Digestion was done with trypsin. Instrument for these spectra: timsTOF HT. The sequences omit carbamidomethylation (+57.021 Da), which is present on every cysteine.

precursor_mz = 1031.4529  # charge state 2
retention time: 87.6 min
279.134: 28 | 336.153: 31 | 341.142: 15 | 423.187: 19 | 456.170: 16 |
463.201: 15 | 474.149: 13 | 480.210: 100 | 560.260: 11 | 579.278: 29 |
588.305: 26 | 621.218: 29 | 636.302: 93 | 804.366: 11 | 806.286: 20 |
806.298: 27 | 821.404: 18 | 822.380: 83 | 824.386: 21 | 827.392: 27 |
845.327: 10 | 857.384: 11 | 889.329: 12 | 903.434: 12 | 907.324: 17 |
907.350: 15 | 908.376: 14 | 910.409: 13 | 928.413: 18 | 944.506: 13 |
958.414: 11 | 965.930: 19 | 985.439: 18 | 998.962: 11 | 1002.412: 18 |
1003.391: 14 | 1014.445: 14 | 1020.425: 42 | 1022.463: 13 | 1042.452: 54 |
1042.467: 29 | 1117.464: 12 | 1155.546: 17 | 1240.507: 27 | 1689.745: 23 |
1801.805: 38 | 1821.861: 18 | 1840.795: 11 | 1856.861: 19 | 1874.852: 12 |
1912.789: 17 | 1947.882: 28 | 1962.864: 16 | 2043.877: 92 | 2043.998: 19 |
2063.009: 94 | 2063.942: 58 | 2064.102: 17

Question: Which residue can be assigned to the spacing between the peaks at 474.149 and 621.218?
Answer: A gap of 147.069 fits phenylalanine (F), residue mass 147.068.

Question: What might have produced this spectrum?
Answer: NDEDFGQTLGYWGVGSGPY (prob. 99%)

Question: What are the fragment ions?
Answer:
279.134  y_2
336.153  y_3
423.187  y_4
480.210  y_5
579.278  y_6
636.302  y_7
822.380  y_8
985.439  y_9
1042.467  y_10
1155.546  y_11
474.149  b_4
621.218  b_5
806.298  b_7
907.350  b_8
1020.425  b_9
1240.507  b_11
804.366  y_8-H2O
889.329  b_8-H2O
1002.412  b_9-H2O
1003.391  b_9-NH3

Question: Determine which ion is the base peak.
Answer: At m/z 480.210: y_5, corresponding to the last 5 residues (GSGPY), charge 1+.

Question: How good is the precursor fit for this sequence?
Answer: The m/z should be 1031.4449 in theory, so the error is +7.8 ppm.

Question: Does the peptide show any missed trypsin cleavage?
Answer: It has none.